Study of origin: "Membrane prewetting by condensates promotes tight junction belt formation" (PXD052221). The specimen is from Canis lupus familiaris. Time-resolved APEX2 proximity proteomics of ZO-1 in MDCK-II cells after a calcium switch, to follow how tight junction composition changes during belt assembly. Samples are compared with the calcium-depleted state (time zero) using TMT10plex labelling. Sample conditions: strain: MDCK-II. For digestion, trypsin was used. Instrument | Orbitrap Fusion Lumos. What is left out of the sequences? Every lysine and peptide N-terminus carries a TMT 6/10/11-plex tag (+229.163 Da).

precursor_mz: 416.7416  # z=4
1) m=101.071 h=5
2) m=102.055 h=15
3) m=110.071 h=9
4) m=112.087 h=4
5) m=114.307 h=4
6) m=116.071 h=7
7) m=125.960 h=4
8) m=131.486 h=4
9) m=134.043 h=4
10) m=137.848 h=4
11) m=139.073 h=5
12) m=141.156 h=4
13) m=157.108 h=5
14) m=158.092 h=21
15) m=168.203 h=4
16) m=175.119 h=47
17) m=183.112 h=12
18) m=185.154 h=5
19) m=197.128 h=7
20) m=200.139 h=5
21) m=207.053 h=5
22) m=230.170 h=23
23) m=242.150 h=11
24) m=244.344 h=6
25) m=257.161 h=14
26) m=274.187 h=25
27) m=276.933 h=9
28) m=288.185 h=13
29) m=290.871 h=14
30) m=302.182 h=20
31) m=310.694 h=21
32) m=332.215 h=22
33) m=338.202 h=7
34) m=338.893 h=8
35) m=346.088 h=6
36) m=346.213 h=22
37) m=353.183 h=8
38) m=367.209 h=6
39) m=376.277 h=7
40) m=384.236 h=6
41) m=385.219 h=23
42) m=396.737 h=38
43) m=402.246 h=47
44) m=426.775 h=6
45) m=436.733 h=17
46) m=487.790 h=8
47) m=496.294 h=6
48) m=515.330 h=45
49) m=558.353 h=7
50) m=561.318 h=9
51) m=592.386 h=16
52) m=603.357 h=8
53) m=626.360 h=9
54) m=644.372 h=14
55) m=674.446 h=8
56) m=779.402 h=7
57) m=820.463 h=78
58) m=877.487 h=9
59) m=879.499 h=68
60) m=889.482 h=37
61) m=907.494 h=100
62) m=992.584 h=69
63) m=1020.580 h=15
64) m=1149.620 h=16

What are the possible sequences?
RPHAESLELQVR, 99%

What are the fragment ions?
175.12: y1
274.19: y2
402.25: y3
515.33: y4
644.37: y5
310.69: b3 2+
346.21: b4 2+
820.46: b5
907.49: b6
1020.58: b7
1149.62: b8
157.11: y1-H2O
158.09: y1-NH3
257.16: y2-NH3
384.24: y3-H2O
385.22: y3-NH3
626.36: y5-H2O
603.36: b3-NH3
302.18: b3-NH3 2+
889.48: b6-H2O
592.39: a3
879.50: a6
992.58: a7
242.15: int LQ
101.07: immonium Q
102.06: immonium E
110.07: immonium H
112.09: immonium R-NH3
230.17: intact tag